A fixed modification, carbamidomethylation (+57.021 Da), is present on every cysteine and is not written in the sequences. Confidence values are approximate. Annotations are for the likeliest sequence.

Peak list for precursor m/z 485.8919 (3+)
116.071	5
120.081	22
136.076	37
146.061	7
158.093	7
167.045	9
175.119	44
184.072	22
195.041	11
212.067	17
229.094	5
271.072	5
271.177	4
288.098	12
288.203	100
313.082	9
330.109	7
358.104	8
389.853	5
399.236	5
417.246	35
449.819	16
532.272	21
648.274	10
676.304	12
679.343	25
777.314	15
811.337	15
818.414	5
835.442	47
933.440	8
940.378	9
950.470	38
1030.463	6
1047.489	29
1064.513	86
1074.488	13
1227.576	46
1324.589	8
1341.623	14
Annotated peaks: 175.119 [y1], 288.203 [y2], 417.246 [y3], 532.272 [y4], 679.343 [y5], 835.442 [y6], 950.470 [y7], 1064.513 [y8], 1227.576 [y9], 1341.623 [y10], 229.094 [b2], 158.093 [y1-NH3], 271.177 [y2-NH3], 399.236 [y3-H2O], 818.414 [y6-NH3], 933.440 [y7-NH3], 1047.489 [y8-NH3], 1324.589 [y10-NH3], 212.067 [b2-NH3], 120.081 [imm. F], 136.076 [imm. Y]
Shortlist: {"NNYNDRFDEIR": "99%"}
Modified residues: none
Monoisotopic mass: 1454.6539 Da
Mass error: +0.0 ppm
Backbone bonds with an ion: 10 of 10
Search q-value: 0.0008

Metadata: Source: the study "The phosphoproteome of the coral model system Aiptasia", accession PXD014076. The sample derives from Exaiptasia diaphana. Sample details: material: whole anemones; extract: TiO2 phosphopeptide enrichment after high pH fractionation. Proteins were proteolysed with trypsin. Peaks come from MaxQuant's processed lists, in which most multiply charged fragments are given as 1+.